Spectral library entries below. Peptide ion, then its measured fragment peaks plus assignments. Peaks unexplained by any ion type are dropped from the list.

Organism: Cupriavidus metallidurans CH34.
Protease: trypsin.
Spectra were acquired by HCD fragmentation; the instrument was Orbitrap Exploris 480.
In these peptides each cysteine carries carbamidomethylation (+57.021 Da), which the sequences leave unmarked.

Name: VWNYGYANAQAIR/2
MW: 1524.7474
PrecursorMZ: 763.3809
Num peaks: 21
159.091 37 imm. W
175.119 34 y1
250.118 16 internal NY-CO
258.160 42 a2
278.113 9 internal NY
286.155 58 b2
288.200 4 y2
301.129 16 internal WN
335.136 9 internal NYG
359.240 9 y3
400.198 27 b3
487.300 5 y4
558.335 13 y5
672.375 26 y6
743.413 49 y7
754.377 7 precursor-H2O++
906.479 29 y8
963.499 100 y9
1126.566 49 y10
1223.576 13 y11-NH3
1240.607 84 y11
ID confidence: 99%

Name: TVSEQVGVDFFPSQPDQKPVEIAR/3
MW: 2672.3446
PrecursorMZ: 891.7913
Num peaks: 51
189.087 12 internal SE-CO
200.139 6 internal QV-CO
201.123 36 b2
217.081 25 internal SE
228.134 7 internal QV
235.109 9 internal DF-CO
240.098 6 internal EQ-H2O
246.156 7 y2
258.108 13 internal EQ
263.103 11 internal DF
270.145 7 b3-H2O
272.124 22 internal GVD
288.156 10 b3
295.141 20 internal PSQ-H2O
313.151 19 internal PSQ
327.129 6 internal SEQ-H2O
341.145 6 internal QPD
345.140 34 internal SEQ
359.241 8 y3
371.191 6 internal VGVD
399.187 16 b4-H2O
410.171 7 internal DFF
417.200 6 b4
419.191 11 internal GVDF
444.210 8 internal VSEQ
469.242 11 internal PDQK
525.230 6 internal PSQPD
527.249 13 b5-H2O
545.255 10 b5
576.823 13 y10++
626.313 6 b6-H2O
631.847 6 y11-H2O++
632.340 12 y11-NH3++
684.404 53 y6
732.893 52 y13++
733.395 57 y13++ isotope
806.430 16 y14++
806.929 17 y14++ isotope
812.495 12 y7
937.475 10 y16++
940.556 35 y8
1015.516 11 y18++
1055.573 6 y9
1152.636 100 y10
1263.678 5 y11-NH3
1367.722 13 y12
1447.764 9 y13-NH3
1464.782 91 y13
1611.845 6 y14
1612.837 10 y14 isotope
1873.946 7 y16
ID confidence: 99%

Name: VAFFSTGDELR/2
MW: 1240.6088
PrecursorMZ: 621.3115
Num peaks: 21
143.118 32 a2
158.092 7 y1-NH3
171.113 46 b2
173.056 5 internal GD
175.118 23 y1
191.117 9 internal AF-CO
219.113 8 internal AF
267.149 34 internal FF-CO
288.203 16 y2
295.143 7 internal FF
318.180 15 b3
399.236 9 y3-H2O
417.246 16 y3
589.291 17 y5
690.340 29 y6
759.363 6 y7-H2O
777.373 100 y7
906.427 6 y8-H2O
924.441 60 y8
1071.508 36 y9
1142.544 14 y10
ID confidence: 99%